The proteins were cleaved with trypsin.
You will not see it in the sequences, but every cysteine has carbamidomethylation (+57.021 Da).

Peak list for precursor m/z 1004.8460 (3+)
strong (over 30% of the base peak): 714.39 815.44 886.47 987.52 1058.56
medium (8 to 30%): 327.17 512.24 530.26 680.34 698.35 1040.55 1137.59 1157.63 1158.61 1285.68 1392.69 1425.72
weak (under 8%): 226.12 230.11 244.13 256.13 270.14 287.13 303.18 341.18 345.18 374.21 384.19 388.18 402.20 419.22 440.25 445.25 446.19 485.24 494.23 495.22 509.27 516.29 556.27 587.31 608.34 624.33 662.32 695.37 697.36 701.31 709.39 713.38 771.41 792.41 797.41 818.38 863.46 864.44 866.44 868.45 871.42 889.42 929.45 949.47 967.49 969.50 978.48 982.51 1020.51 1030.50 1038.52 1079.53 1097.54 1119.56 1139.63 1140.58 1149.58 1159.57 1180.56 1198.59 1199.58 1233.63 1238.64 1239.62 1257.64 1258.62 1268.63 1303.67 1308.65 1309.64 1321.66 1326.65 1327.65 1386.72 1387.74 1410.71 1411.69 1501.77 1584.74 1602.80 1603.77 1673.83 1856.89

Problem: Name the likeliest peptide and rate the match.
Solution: AATTGQPAPATAVTTATDTQVATATPTAAAQR, 99%

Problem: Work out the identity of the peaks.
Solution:
303.18	y(2)
374.21	y(3)
445.25	y(4)
516.29	y(5)
714.39	y(7)
815.44	y(8)
886.47	y(9)
987.52	y(10)
1058.56	y(11)
1157.63	y(12)
1285.68	y(13)
1386.72	y(14)
1501.77	y(15)
1602.80	y(16)
1673.83	y(17)
244.13	b(3)
345.18	b(4)
402.20	b(5)
530.26	b(6)
698.35	b(8)
866.44	b(10)
967.49	b(11)
1038.52	b(12)
1137.59	b(13)
1238.64	b(14)
1410.71	b(16)
697.36	y(7)-NH3
797.41	y(8)-H2O
868.45	y(9)-H2O
969.50	y(10)-H2O
1040.55	y(11)-H2O
1139.63	y(12)-H2O
1268.63	y(13)-NH3
929.45	y(19)-H2O++
1149.58	y(24)-NH3++
1233.63	y(26)-NH3++
226.12	b(3)-H2O
327.17	b(4)-H2O
384.19	b(5)-H2O
512.24	b(6)-H2O
680.34	b(8)-H2O
949.47	b(11)-H2O
1020.51	b(12)-H2O
1321.66	b(15)-H2O
1392.69	b(16)-H2O
230.11	int TQ
270.14	int PAT
287.13	int TGQ
341.18	int APAT
388.18	int TTGQ
440.25	int PATAV
446.19	int TDTQ
509.27	int PAPATA

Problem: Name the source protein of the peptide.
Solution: Translocation protein SEC62 (SMACR_01015, A0A8S8ZUW4), residues 371 to 402.